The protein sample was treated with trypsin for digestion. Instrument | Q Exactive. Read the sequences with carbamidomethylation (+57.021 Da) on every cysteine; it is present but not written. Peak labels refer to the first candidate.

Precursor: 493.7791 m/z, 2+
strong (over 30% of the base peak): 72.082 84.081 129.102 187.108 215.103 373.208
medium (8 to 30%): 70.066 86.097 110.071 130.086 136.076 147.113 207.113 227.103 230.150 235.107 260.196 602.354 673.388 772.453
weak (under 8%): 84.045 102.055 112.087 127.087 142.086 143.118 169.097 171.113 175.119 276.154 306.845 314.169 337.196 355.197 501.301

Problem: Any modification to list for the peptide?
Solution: None.

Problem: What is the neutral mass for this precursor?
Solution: It is 985.544 Da, since (m/z − 1.00728) × 2 gives that value.

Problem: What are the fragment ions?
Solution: 147.113: y1, 276.154: y2, 373.208: y3, 501.301: y4, 602.354: y5, 673.388: y6, 337.196: y6^2, 772.453: y7, 215.103: b2, 314.169: b3, 129.102: y1-18, 130.086: y1-17, 355.197: y3-18, 187.108: a2, 143.118: internal-VA-28, 171.113: internal-VA, 227.103: internal-PE, 230.150: internal-TK, 70.066: Imm-P, 72.082: Imm-V, 84.045: Imm-E-18, 84.081: Imm-K-17, 102.055: Imm-E

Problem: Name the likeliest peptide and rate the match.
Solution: {"DVVATKPEK": "99%"}

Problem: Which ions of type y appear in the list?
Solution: y1, y2, y3, y4, y5, y6 and y7.

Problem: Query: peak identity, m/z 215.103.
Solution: m/z 215.103 corresponds to b2, i.e. the first 2 residues (DV), charge 1+.

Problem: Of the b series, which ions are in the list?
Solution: b2 and b3.

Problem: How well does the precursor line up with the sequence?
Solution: Computed m/z 493.7795, giving -0.8 ppm error.